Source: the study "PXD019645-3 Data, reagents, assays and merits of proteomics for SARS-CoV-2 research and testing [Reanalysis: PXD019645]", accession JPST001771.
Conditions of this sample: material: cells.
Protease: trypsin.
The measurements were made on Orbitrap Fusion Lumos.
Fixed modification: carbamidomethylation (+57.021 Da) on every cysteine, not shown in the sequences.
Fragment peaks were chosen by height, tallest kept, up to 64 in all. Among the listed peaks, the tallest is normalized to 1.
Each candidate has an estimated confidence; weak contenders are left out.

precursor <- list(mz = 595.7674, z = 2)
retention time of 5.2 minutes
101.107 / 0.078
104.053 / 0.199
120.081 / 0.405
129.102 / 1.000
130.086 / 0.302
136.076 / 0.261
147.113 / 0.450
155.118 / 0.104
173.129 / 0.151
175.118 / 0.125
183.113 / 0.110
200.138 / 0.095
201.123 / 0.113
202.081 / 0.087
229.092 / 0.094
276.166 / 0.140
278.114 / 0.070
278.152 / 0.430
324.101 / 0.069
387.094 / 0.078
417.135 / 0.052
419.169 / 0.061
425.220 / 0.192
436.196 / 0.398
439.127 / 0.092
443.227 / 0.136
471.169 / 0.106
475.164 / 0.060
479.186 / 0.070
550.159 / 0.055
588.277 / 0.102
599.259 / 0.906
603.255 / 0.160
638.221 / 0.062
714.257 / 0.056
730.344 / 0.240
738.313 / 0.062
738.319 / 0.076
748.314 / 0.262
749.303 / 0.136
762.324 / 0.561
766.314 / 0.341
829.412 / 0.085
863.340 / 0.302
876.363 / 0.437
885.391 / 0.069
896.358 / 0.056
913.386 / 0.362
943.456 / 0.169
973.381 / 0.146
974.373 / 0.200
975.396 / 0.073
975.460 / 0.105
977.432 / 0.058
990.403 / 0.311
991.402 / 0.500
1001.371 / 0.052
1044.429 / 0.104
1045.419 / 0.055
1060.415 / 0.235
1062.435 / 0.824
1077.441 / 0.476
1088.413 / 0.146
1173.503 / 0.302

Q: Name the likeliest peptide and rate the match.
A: {"KAQDCYFMK": "very strong, 99%"}

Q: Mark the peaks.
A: 101.107 a1; 104.053 imm(M); 120.081 imm(F); 129.102 y1-18; 130.086 y1-17; 136.076 imm(Y); 147.113 y1; 183.113 b2-17; 200.138 b2; 278.152 y2; 324.101 internal CY; 425.220 y3; 439.127 internal DCY; 443.227 b4; 471.169 internal CYF; 588.277 y4; 603.255 b5; 738.319 a6; 748.314 y5; 766.314 b6; 863.340 y6; 885.391 a7; 896.358 b7-17; 913.386 b7; 973.381 y7-18; 974.373 y7-17; 991.402 y7; 1044.429 b8; 1045.419 y8-17; 1062.435 y8

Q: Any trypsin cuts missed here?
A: The peptide has 1, after K1.

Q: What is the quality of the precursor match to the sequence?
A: The error is -4.8 ppm, given a calculated m/z of 595.7703.

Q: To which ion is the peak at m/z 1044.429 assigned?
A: The peak at m/z 1044.429 is b8: the first 8 residues (KAQDCYFM), charge 1+.